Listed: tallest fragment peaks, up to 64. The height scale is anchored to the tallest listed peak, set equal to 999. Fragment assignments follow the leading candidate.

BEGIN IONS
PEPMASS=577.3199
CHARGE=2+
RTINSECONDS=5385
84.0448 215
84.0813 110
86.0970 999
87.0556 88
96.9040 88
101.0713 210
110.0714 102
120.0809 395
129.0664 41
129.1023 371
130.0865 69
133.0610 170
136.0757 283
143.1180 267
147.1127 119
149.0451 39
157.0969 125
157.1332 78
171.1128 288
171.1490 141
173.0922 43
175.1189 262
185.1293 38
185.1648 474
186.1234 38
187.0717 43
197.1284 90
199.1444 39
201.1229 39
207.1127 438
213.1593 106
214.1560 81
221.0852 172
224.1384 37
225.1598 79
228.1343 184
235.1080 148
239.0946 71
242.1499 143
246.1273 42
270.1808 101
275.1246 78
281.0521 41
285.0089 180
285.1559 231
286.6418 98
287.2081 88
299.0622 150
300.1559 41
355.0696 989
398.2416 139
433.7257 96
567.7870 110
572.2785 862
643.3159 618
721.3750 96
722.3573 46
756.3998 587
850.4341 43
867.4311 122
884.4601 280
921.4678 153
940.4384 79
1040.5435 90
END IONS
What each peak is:
86.0970 → Imm-L/I
572.2785 → y5
643.3159 → y6
756.3998 → y7
171.1128 → b2
884.4601 → y8
143.1180 → a2
175.1189 → y1
285.1559 → int(GVQ)
84.0448 → Imm-E-H2O
101.0713 → Imm-Q
398.2416 → b4
867.4311 → y8-NH3
270.1808 → b3
286.6418 → y5^2+
433.7257 → y8-H2O^2+
1040.5435 → y10
87.0556 → Imm-N
Peptide: IGVQLAPNGER
Probability correct: 99%
Mods: none
Molecular formula: C49H84N16O16
Precursor error: +0.1 ppm
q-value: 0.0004
Observed mass: 1152.625 Da

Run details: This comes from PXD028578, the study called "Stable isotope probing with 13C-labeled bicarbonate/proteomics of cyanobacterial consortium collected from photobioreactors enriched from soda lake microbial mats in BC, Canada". The origin of the sample is Phormidium sp. OSCR. Digestion enzyme: trypsin. Recorded with HCD fragmentation (instrument: Q Exactive).